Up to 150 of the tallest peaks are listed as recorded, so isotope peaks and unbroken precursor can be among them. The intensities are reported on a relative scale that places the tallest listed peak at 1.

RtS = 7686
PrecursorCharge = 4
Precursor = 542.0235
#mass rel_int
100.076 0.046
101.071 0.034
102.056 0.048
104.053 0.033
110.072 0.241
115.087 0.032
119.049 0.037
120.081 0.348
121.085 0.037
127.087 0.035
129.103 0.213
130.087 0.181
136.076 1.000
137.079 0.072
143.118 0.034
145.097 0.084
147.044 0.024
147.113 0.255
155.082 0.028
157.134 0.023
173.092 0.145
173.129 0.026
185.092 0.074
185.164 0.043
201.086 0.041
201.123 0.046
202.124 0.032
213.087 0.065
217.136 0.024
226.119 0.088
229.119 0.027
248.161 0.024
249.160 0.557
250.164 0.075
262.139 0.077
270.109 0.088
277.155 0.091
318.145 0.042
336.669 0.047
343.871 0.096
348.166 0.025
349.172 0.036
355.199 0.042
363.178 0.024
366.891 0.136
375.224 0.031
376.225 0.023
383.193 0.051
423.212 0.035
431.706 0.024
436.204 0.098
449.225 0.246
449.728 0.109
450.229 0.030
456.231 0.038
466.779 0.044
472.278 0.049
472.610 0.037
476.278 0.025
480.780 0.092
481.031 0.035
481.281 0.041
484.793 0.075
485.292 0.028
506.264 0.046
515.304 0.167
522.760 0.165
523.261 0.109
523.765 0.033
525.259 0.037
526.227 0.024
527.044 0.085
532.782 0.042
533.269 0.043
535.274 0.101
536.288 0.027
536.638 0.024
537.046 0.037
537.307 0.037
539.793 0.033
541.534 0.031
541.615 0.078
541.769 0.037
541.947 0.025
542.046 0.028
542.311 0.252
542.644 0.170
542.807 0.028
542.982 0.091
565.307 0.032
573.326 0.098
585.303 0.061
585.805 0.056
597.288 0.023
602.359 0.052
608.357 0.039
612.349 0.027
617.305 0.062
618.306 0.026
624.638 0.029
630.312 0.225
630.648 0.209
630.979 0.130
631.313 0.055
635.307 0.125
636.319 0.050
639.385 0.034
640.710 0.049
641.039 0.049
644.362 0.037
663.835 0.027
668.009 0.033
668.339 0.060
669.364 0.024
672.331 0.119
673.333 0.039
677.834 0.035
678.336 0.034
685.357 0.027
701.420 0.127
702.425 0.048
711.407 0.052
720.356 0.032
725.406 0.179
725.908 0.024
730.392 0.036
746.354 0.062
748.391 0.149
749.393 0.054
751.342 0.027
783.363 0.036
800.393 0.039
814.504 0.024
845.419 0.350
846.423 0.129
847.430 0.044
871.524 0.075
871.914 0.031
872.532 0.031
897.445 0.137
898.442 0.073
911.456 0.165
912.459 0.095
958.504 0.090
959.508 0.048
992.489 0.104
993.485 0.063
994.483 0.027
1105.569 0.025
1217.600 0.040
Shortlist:
  YIVERTMLDFPQHVSSDK: 99%
Matched intensity: 47%
Bonds covered: 12 of 17
From protein: Neurolysin, mitochondrial (NLN, Q9BYT8)
Residues: 99-116
Annotation: 147.113: y1+, 262.139: y2+, 349.172: y3+, 436.204: y4+, 535.274: y5+, 672.331: y6+, 336.669: y6++, 800.393: y7+, 897.445: y8+, 449.225: y8++, 522.760: y9++, 597.288: y15+++, 630.312: y16+++, 668.009: y17+++, 277.155: b2+, 129.103: y1-H2O+, 130.087: y1-NH3+, 783.363: y7-NH3+, 249.160: a2+, 201.123: int(VE-CO), 226.119: int(PQ), 229.119: int(VE), 363.178: int(PQH), 101.071: imm(Q), 102.056: imm(E), 104.053: imm(M), 110.072: imm(H), 120.081: imm(F), 136.076: imm(Y), 121.085: imm(F) 13C, 137.079: imm(Y) 13C, 250.164: a2+ 13C, 449.728: y8++ 13C, 450.229: y8++ 13C2, 523.261: y9++ 13C, 523.765: y9++ 13C2, 630.648: y16+++ 13C, 630.979: y16+++ 13C2, 631.313: y16+++ 13C3, 668.339: y17+++ 13C, 673.333: y6+ 13C, 898.442: y8+ 13C

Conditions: Sample species: Homo sapiens. Sample conditions: method: Q Exactive, LC-MS/MS. Enzymatic digestion was performed using trypsin. The fragments were produced by HCD.